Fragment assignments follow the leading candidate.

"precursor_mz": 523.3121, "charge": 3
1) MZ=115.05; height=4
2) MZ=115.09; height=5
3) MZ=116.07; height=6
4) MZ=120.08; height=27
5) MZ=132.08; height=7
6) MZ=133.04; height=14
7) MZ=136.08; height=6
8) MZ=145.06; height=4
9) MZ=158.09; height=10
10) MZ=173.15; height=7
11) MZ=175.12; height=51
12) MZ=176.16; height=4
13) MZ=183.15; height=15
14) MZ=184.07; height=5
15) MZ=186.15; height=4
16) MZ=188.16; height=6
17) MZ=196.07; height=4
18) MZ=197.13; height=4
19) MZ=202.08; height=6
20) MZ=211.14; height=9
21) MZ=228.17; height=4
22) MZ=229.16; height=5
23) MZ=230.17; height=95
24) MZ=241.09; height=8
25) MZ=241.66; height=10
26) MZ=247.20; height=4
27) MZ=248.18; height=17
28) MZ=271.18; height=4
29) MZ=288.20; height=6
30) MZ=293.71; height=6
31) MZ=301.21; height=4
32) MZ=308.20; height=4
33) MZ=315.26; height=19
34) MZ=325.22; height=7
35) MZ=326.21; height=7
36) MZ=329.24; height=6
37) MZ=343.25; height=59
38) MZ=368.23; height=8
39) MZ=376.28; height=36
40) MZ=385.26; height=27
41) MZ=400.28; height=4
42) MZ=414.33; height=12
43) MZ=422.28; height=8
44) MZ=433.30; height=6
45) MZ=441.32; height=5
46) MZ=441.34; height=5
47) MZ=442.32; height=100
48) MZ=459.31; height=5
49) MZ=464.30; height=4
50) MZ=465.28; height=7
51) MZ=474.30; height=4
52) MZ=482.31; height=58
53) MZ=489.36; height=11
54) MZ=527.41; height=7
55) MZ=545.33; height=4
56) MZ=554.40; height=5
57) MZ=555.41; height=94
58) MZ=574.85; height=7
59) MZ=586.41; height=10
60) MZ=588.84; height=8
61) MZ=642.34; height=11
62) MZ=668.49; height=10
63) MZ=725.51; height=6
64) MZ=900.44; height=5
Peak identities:
mz,ion
133.04,imm(C(cam))
145.06,GS internal
158.09,y(1)-NH3
175.12,y(1)
183.15,PL-CO internal
184.07,SN-H2O internal
202.08,SN internal
211.14,PL internal
230.17,tag ion
241.66,y(4) 2+
271.18,y(2)-NH3
288.20,y(2)
308.20,PPL internal
315.26,a(1)
343.25,b(1)
368.23,y(3)-NH3
385.26,y(3)
414.33,a(2)
442.32,b(2)
464.30,y(4)-H2O
465.28,y(4)-NH3
482.31,y(4)
527.41,a(3)
555.41,b(3)
642.34,y(5)
668.49,b(4)
725.51,b(5)
900.44,y(8)
Assignment: [TMT6plex]-LVLIGSNC[Carbamidomethyl]PPLR, 99%
Chemical formula: C67[13C]4H123N18[15N]O18S
Stretches of unproven order: S6-N7

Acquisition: organism=Emiliania huxleyi. Protein cleavage by trypsin. MS instrument: Q Exactive HF | fragmentation: HCD.